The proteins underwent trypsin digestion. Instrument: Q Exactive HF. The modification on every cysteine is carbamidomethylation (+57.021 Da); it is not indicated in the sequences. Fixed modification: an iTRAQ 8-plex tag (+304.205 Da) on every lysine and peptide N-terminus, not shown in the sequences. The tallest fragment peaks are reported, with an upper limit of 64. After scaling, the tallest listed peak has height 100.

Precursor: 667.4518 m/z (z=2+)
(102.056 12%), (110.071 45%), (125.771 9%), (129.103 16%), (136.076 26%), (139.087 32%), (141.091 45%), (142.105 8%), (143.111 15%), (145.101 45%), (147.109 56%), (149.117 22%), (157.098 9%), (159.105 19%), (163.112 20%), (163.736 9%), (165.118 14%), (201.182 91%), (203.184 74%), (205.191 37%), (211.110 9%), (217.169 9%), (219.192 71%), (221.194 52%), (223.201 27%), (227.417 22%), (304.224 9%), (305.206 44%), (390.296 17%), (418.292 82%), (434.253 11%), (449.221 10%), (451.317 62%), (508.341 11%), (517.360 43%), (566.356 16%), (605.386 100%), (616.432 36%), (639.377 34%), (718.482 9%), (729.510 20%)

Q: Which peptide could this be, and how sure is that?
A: IVVIPGK
Posterior probability: 98%

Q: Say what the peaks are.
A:
  390.296 a(1)
  418.292 b(1)
  451.317 y(1)
  508.341 y(2)
  517.360 b(2)
  605.386 y(3)
  616.432 b(3)
  718.482 y(4)
  729.510 b(4)

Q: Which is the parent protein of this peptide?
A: Histone-arginine methyltransferase CARM1 (CARM1, A0A8C2QTR2), residues 237 to 243.

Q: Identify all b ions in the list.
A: b1, b2, b3 and b4.